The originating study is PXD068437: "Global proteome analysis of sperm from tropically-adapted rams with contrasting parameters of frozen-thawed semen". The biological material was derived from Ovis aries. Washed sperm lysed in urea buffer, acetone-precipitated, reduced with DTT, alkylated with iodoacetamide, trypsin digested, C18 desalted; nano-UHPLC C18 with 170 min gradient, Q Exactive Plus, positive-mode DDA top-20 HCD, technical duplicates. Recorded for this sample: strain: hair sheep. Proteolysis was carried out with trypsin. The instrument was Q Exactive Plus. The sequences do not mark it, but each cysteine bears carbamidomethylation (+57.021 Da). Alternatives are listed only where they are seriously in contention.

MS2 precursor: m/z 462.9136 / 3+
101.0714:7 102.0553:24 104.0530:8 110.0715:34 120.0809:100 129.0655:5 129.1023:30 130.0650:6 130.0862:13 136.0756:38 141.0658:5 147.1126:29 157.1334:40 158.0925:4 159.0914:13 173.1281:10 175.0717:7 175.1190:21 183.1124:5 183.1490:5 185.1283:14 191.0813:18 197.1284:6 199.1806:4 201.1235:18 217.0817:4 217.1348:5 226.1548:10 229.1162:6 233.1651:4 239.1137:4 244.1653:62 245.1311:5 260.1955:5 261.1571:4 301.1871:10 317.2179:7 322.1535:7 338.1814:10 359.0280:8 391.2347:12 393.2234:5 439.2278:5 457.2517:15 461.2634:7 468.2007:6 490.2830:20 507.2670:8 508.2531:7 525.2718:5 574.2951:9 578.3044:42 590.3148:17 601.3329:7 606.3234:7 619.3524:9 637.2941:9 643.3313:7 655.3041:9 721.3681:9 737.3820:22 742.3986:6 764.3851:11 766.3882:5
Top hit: SIHTSELEVFPK
Estimated confidence: 0.99
Molecular formula: C63H99N15O20
Mass error: -0.1 ppm
Explained intensity: 45%
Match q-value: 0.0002
Measured neutral mass: 1385.719 Da
Peak assignments:
imm(F) 120.0809
y2 244.1653
imm(H) 110.0715
y1-H2O 129.1023
y1 147.1126
imm(E) 102.0553
b2 201.1235
y1-NH3 130.0862
y3 391.2347
b3 338.1814
a2 173.1281
y2-H2O 226.1548
b6 655.3041
b6-H2O 637.2941
b5-H2O 508.2531
y5-H2O 601.3329
b4 439.2278
b2-H2O 183.1124